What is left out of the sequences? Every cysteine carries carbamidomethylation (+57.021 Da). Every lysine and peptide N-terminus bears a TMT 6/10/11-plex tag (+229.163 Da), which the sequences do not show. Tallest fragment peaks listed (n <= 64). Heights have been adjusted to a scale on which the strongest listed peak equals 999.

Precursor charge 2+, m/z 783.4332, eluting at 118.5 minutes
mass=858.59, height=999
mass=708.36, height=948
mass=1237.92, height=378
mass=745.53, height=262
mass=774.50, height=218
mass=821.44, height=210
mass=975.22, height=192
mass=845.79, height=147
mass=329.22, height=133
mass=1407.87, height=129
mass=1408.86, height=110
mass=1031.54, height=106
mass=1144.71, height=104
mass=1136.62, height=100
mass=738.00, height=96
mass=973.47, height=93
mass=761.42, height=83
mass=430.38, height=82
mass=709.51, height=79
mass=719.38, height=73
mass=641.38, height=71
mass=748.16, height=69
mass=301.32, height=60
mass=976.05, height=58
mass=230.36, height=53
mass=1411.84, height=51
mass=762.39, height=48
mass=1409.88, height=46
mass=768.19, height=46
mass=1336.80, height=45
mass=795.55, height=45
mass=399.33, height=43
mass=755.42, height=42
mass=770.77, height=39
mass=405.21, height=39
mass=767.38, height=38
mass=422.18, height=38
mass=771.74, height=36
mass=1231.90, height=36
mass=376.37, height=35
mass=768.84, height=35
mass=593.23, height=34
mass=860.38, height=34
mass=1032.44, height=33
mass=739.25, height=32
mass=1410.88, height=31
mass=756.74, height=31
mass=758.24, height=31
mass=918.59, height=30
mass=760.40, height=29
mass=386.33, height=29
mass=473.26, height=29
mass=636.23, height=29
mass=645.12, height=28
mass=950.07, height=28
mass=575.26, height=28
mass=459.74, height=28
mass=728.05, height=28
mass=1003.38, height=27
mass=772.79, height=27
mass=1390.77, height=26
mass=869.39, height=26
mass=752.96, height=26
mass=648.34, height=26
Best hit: VTYDLPIISCR
Certainty: high
Other candidates: n/a
Monoisotopic mass: 1564.8486 Da
Error: +2.1 ppm
Protein match: EGF-like domain-containing protein (PAPYR_1514, A0ABQ8UW96)
Residues: 1531-1541
Protein's organism: Paratrimastix pyriformis
Fragment ions: 301.32 a1+, 329.22 b1+, 405.21 y3-NH3+, 422.18 y3+, 430.38 b2+, 575.26 b3-H2O+, 593.23 b3+, 648.34 y5+, 708.36 b4+, 709.51 b4+ iso1, 745.53 y6+, 774.50 precursor-H2O++, 821.44 b5+, 858.59 y7+, 918.59 b6+, 973.47 y8+, 1031.54 b7+, 1032.44 b7+ iso1, 1136.62 y9+, 1144.71 b8+, 1231.90 b9+, 1237.92 y10+

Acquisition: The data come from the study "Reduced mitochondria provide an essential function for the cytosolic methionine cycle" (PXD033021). The material is from Paratrimastix pyriformis. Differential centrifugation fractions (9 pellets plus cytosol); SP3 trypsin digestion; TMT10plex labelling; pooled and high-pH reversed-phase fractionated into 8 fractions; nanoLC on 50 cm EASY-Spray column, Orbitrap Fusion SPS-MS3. Digest: trypsin. Run on Orbitrap Fusion, fragmented with CID. Expect fragment mass errors of up to 0.5 m/z.